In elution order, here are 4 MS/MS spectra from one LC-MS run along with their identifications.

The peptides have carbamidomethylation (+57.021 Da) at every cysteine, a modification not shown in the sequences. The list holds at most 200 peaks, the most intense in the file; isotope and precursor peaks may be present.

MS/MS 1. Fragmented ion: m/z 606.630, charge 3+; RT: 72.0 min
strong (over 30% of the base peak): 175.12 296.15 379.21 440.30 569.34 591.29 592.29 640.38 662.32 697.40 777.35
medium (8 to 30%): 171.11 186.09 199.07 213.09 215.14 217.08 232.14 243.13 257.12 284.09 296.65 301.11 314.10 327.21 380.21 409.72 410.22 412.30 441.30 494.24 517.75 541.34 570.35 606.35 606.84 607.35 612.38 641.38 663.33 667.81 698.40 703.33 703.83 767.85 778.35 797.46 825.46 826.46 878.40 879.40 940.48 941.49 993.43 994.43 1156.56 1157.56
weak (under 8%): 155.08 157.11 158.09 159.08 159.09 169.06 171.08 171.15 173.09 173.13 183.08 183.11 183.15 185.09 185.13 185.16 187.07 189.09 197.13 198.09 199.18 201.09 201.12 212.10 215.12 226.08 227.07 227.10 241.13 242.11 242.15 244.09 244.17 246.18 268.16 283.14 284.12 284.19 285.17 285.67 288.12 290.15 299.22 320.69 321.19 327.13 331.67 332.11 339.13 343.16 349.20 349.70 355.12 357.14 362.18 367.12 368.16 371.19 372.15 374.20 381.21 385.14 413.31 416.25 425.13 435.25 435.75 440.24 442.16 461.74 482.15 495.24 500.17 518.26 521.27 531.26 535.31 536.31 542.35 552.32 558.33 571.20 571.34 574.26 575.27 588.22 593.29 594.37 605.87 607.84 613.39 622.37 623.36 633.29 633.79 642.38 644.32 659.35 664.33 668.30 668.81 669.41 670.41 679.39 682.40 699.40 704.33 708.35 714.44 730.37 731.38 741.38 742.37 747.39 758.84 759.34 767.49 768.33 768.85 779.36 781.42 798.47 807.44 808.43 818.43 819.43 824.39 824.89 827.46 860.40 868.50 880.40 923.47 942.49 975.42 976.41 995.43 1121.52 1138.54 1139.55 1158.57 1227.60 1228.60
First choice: RGIIEAGQDTDAPDFGR - confident, 99%
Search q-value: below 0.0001
Identified fragments:
* 157.11 = y1-H2O
* 158.09 = y1-NH3
* 159.08 = DA-CO internal
* 171.11 = GI internal
* 173.09 = EA-CO internal
* 175.12 = y1
* 183.08 = EA-H2O internal
* 185.09 = PD-CO internal
* 186.09 = GQ internal
* 187.07 = DA internal
* 189.09 = DT-CO internal
* 199.07 = DT-H2O internal
* 201.09 = EA internal
* 213.09 = PD internal
* 215.12 = y2-NH3
* 215.14 = IE-CO internal
* 217.08 = DT internal
* 232.14 = y2
* 243.13 = IE internal
* 244.09 = QD internal
* 257.12 = AGQ internal
* 284.12 = DAP internal
* 284.19 = GII internal
* 285.17 = b5^2
* 285.67 = b5^2 isotope
* 288.12 = TDA internal
* 296.15 = y5^2
* 296.65 = y5^2 isotope
* 299.22 = a3
* 301.11 = GQD internal
* 314.10 = DTD-H2O internal
* 320.69 = b6^2
* 321.19 = b6^2 isotope
* 327.21 = b3
* 331.67 = y6^2
* 332.11 = DTD internal
* 349.20 = b7^2
* 349.70 = b7^2 isotope
* 362.18 = y3-NH3
* 371.19 = IEAG internal
* 372.15 = AGQD internal
* 379.21 = y3
* 380.21 = y3 isotope
* 381.21 = y3 2nd isotope
* 412.30 = a4
* 413.31 = a4 isotope
* 440.30 = b4
* 441.30 = b4 isotope
* 461.74 = b9-H2O^2
* 494.24 = y4
* 495.24 = y4 isotope
* 521.27 = b10^2
* 541.34 = a5
* 542.35 = a5 isotope
* 552.32 = b5-NH3
* 569.34 = b5
* 570.35 = b5 isotope
* 574.26 = y5-NH3
* 575.27 = y5-NH3 isotope
* 591.29 = y5
* 592.29 = y5 isotope
* 593.29 = y5 2nd isotope
* 612.38 = a6
* 613.39 = a6 isotope
* 622.37 = b6-H2O
* 640.38 = b6
* 641.38 = b6 isotope
* 642.38 = b6 2nd isotope
* 644.32 = y6-H2O
* 662.32 = y6
* 663.33 = y6 isotope
* 664.33 = y6 2nd isotope
* 679.39 = b7-H2O
* 697.40 = b7
* 698.40 = b7 isotope
* 699.40 = b7 2nd isotope
* 759.34 = y7-H2O
* 777.35 = y7
* 778.35 = y7 isotope
* 779.36 = y7 2nd isotope
* 797.46 = a8
* 807.44 = b8-H2O
* 825.46 = b8
* 826.46 = b8 isotope
* 827.46 = b8 2nd isotope
* 860.40 = y8-H2O
* 878.40 = y8
* 879.40 = y8 isotope
* 880.40 = y8 2nd isotope
* 940.48 = b9
* 941.49 = b9 isotope
* 942.49 = b9 2nd isotope
* 975.42 = y9-H2O
* 993.43 = y9
* 994.43 = y9 isotope
* 995.43 = y9 2nd isotope
* 1156.56 = b11
* 1157.56 = b11 isotope
* 1227.60 = b12
* 1228.60 = b12 isotope

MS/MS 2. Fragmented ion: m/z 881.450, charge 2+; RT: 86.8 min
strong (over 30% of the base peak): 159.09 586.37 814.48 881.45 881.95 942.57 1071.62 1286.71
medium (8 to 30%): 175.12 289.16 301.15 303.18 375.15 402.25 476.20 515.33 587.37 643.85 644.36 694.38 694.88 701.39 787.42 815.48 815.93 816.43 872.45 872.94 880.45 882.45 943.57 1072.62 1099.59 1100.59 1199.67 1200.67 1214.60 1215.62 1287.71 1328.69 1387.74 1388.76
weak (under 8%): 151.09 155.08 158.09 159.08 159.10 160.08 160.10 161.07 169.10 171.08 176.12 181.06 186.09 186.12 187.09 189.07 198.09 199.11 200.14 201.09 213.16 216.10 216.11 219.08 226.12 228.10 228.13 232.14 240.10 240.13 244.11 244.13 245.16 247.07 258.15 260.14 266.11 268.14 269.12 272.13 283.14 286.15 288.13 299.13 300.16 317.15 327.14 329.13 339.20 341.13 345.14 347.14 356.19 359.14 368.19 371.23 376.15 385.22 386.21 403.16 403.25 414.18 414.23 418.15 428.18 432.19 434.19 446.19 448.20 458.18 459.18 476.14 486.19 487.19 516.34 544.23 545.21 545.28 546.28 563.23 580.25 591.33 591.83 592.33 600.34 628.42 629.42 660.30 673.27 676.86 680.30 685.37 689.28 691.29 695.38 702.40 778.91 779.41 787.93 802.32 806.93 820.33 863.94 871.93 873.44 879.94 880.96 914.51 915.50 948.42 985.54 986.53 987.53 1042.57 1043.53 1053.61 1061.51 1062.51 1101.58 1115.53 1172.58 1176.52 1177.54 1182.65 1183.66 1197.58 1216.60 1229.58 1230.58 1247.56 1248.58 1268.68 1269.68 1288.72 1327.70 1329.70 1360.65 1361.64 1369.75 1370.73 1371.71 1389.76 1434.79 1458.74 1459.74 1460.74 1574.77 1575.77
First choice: MGWTSQEKLDAIVQR - confident, 99%
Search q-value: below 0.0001
Identified fragments:
* 158.09 = y1-NH3
* 159.09 = Imm-W
* 160.10 = Imm-W isotope
* 161.07 = a2
* 175.12 = y1
* 176.12 = y1 isotope
* 189.07 = b2
* 198.09 = SQ-H2O internal
* 200.14 = VQ-CO internal
* 213.16 = IV internal
* 216.10 = SQ internal
* 216.11 = GW-CO internal
* 228.13 = VQ internal
* 240.13 = EK-H2O internal
* 244.11 = GW internal
* 258.15 = EK internal
* 260.14 = WT-CO internal
* 286.15 = y2-NH3
* 288.13 = WT internal
* 299.13 = TSQ-H2O internal
* 300.16 = LDA internal
* 303.18 = y2
* 317.15 = TSQ internal
* 371.23 = EKL internal
* 375.15 = b3
* 376.15 = b3 isotope
* 385.22 = y3-NH3
* 402.25 = y3
* 403.25 = y3 isotope
* 446.19 = TSQE internal
* 458.18 = b4-H2O
* 476.20 = b4
* 515.33 = y4
* 516.34 = y4 isotope
* 563.23 = b5
* 580.25 = b10-NH3^2
* 586.37 = y5
* 587.37 = y5 isotope
* 591.33 = y10-H2O^2
* 591.83 = y10-NH3^2
* 592.33 = y10-NH3^2 isotope
* 600.34 = y10^2
* 643.85 = y11^2
* 644.36 = y11^2 isotope
* 673.27 = b6-H2O
* 685.37 = y12-H2O^2
* 691.29 = b6
* 694.38 = y12^2
* 694.88 = y12^2 isotope
* 695.38 = y12^2 2nd isotope
* 701.39 = y6
* 702.40 = y6 isotope
* 778.91 = y13-NH3^2
* 779.41 = y13-NH3^2 isotope
* 787.42 = y13^2
* 787.93 = y13^2 isotope
* 802.32 = b7-H2O
* 806.93 = y14-H2O^2
* 814.48 = y7
* 815.48 = y7 isotope
* 815.93 = y14^2
* 816.43 = y14^2 isotope
* 820.33 = b7
* 872.45 = parent-H2O^2
* 872.94 = parent-NH3^2
* 873.44 = parent-NH3^2 isotope
* 881.45 = parent^2
* 881.95 = parent^2 isotope
* 882.45 = parent^2 2nd isotope
* 942.57 = y8
* 943.57 = y8 isotope
* 948.42 = b8
* 1053.61 = y9-H2O
* 1061.51 = b9
* 1062.51 = b9 isotope
* 1071.62 = y9
* 1072.62 = y9 isotope
* 1176.52 = b10
* 1177.54 = b10 isotope
* 1182.65 = y10-NH3
* 1183.66 = y10-NH3 isotope
* 1199.67 = y10
* 1200.67 = y10 isotope
* 1247.56 = b11
* 1268.68 = y11-H2O
* 1269.68 = y11-NH3
* 1286.71 = y11
* 1287.71 = y11 isotope
* 1288.72 = y11 2nd isotope
* 1360.65 = b12
* 1369.75 = y12-H2O
* 1370.73 = y12-NH3
* 1387.74 = y12
* 1388.76 = y12 isotope
* 1389.76 = y12 2nd isotope
* 1459.74 = b13
* 1460.74 = b13 isotope
Further peaks fit a co-eluting peptide: GKDMLDGGAGNDLLIGGR (2+, m/z 879.94): b2 186.12, y2 232.14, y3 289.16, b3 301.15, b4 432.19, y6 628.42, b6 660.30, y10 985.54, y11 1042.57, y12 1099.59, y14 1327.70, y15 1458.74

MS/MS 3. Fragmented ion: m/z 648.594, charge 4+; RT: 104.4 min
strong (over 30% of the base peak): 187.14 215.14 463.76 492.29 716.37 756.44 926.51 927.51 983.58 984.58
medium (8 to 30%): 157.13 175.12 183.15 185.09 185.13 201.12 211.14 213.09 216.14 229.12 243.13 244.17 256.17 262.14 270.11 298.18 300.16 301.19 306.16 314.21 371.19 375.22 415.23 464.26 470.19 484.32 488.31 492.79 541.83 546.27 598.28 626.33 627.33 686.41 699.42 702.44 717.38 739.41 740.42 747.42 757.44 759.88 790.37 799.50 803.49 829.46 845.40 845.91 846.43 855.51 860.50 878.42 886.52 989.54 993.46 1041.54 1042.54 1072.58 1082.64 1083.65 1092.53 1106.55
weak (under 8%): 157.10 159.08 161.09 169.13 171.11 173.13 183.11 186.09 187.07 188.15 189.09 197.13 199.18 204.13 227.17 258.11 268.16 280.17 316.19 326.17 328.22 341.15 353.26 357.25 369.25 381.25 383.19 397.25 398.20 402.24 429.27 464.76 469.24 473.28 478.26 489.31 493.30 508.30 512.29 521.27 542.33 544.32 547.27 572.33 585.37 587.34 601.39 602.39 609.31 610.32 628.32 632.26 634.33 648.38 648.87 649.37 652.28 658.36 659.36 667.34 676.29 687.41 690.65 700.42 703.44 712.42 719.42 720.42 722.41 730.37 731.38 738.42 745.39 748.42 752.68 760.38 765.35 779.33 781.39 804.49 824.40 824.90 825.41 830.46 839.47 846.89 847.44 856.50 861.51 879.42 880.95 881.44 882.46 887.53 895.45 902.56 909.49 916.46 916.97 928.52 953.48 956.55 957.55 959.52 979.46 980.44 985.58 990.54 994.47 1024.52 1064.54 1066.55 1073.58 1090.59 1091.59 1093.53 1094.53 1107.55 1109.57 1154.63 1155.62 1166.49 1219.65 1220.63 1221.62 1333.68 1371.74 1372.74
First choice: TSDGRDFVTIKPGDAEVTTLLIDK - fairly confident, 90%
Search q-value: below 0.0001
Identified fragments:
* 161.09 = a2
* 189.09 = b2
* 262.14 = y2
* 375.22 = y3
* 402.24 = y7^2
* 488.31 = y4
* 489.31 = y4 isotope
* 601.39 = y5
* 602.39 = y5 isotope
* 632.26 = b6
* 702.44 = y6
* 703.44 = y6 isotope
* 779.33 = b7
* 803.49 = y7
* 804.49 = y7 isotope
* 845.40 = b16^2
* 845.91 = b16^2 isotope
* 902.56 = y8
* 979.46 = b9
* 1064.54 = a10
* 1092.53 = b10
* 1093.53 = b10 isotope
* 1094.53 = b10 2nd isotope
* 1220.63 = b11
* 1371.74 = y13
* 1372.74 = y13 isotope
Further peaks fit a co-eluting peptide: TIVPSIVTELPK (2+, m/z 648.89): b2 215.14, y2 244.17, b3 314.21, y3 357.25, y5 587.34, y6 686.41, y8 886.52, y9 983.58, y10 1082.64

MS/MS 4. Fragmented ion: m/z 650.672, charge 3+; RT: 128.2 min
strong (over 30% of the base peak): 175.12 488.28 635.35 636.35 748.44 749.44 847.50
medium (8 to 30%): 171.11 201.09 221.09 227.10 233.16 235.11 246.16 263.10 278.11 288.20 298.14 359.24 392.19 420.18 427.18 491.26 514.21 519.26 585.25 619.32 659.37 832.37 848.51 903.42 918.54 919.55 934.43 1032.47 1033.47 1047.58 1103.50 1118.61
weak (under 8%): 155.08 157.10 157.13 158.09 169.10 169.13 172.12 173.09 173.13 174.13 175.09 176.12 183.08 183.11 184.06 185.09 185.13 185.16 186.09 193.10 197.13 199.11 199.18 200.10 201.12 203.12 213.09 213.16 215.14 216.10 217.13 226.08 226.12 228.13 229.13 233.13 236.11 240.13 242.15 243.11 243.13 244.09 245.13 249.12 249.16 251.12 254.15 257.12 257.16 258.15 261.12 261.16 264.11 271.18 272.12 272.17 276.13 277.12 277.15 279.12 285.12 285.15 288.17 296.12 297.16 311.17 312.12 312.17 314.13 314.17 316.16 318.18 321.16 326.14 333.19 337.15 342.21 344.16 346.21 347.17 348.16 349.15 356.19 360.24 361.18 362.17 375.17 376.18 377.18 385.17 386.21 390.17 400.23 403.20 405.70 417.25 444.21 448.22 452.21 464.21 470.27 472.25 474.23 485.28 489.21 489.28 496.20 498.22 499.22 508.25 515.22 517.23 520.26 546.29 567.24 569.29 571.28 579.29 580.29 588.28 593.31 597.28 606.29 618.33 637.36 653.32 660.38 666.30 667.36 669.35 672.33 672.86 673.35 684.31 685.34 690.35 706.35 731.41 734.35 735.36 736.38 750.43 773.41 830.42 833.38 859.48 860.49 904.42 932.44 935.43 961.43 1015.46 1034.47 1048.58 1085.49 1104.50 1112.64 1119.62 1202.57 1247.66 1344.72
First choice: AAGGYVSPEAEAVLFEALR - confident, 99%
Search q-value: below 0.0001
Identified fragments:
* 157.10 = SP-CO internal
* 157.13 = AL-CO internal
* 158.09 = y1-NH3
* 173.09 = EA-CO internal
* 175.12 = y1
* 176.12 = y1 isotope
* 183.08 = EA-H2O internal
* 185.09 = SP internal
* 185.13 = AL internal
* 185.16 = VL-CO internal
* 186.09 = AGG internal
* 199.11 = PE-CO internal
* 200.10 = b3
* 201.09 = EA internal
* 213.16 = VL internal
* 227.10 = PE internal
* 233.16 = LF-CO internal
* 249.12 = FE-CO internal
* 257.12 = b4
* 261.16 = LF internal
* 271.18 = y2-NH3
* 272.12 = AEA internal
* 277.12 = FE internal
* 278.11 = GGY internal
* 279.12 = GGY internal isotope
* 288.20 = y2
* 296.12 = SPE-H2O internal
* 298.14 = PEA internal
* 314.13 = SPE internal
* 314.17 = EAL internal
* 318.18 = y5^2
* 342.21 = y3-NH3
* 348.16 = FEA internal
* 349.15 = AGGY internal
* 359.24 = y3
* 360.24 = y3 isotope
* 377.18 = GGYV internal
* 385.17 = SPEA internal
* 392.19 = a5
* 420.18 = b5
* 427.18 = PEAE internal
* 470.27 = y4-H2O
* 488.28 = y4
* 489.28 = y4 isotope
* 491.26 = a6
* 498.22 = PEAEA internal
* 499.22 = PEAEA internal isotope
* 519.26 = b6
* 520.26 = b6 isotope
* 588.28 = b7-H2O
* 597.28 = PEAEAV internal
* 606.29 = b7
* 635.35 = y5
* 636.35 = y5 isotope
* 637.36 = y5 2nd isotope
* 672.86 = y12^2
* 673.35 = y12^2 isotope
* 685.34 = b8-H2O
* 731.41 = y6-NH3
* 748.44 = y6
* 749.44 = y6 isotope
* 750.43 = y6 2nd isotope
* 847.50 = y7
* 848.51 = y7 isotope
* 903.42 = b10
* 904.42 = b10 isotope
* 918.54 = y8
* 919.55 = y8 isotope
* 1032.47 = b11
* 1033.47 = b11 isotope
* 1034.47 = b11 2nd isotope
* 1047.58 = y9
* 1048.58 = y9 isotope
* 1085.49 = b12-H2O
* 1103.50 = b12
* 1104.50 = b12 isotope
* 1202.57 = b13
* 1247.66 = y11
* 1344.72 = y12
Further peaks fit a co-eluting peptide: AVGIFDSGLGGLTVLEAAQK (3+, m/z 649.36): b2 171.11, b3 228.13, y3 346.21, y4 417.25, y5 546.29, y6 659.37, b7 690.35

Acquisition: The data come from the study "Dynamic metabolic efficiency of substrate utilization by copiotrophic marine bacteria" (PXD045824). Species in the dataset: Alteromonas macleodii and Ruegeria pomeroyi DSS-3. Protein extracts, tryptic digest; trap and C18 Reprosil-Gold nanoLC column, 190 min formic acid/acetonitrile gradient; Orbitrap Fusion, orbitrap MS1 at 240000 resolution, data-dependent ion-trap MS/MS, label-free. Sample details: strain: DSS-3; material: cells; medium: acetate. enzyme=trypsin. Run on Orbitrap Fusion.